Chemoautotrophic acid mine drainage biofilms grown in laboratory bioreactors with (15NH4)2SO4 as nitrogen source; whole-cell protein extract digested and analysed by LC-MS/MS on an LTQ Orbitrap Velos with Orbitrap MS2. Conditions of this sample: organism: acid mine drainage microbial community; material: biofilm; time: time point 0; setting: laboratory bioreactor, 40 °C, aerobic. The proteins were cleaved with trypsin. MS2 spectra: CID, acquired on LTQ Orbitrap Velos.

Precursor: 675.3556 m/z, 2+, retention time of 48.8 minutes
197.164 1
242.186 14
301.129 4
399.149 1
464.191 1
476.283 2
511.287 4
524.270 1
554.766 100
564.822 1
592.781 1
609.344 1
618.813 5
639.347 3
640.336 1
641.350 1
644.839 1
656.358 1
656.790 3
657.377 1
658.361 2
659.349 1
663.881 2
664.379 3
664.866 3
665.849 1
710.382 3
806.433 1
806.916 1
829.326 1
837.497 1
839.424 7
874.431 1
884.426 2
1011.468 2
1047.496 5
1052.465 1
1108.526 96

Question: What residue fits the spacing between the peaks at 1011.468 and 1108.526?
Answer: That is a gap of 97.058, so it matches proline (P) (residue mass 97.053).

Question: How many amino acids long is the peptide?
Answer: 12 residues in total.

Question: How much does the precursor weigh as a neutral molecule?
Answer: A neutral mass of 1348.697 Da follows from (m/z − 1.00728) × 2.

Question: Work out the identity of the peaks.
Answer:
ion	m/z
y4	476.283
y5 +Y	639.347
y6 +A	710.382
y7 +E	839.424
y9 +GD	1011.468
y10 +P	1108.526
y10^2	554.766
y11^2 +K	618.813
b2 +LK	242.186
b5 +PGD	511.287
b8 +EAY	874.431
int. PGDE	399.149

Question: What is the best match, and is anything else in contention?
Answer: LKPGDEAYSITR
Assignment confidence: firm, 99%

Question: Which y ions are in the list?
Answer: y4, y5, y6, y7, y9, y10 and y11.

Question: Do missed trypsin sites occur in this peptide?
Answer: No site was missed.

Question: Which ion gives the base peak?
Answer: What appears at m/z 554.766 is y10^2, namely the last 10 residues (PGDEAYSITR), charge 2+.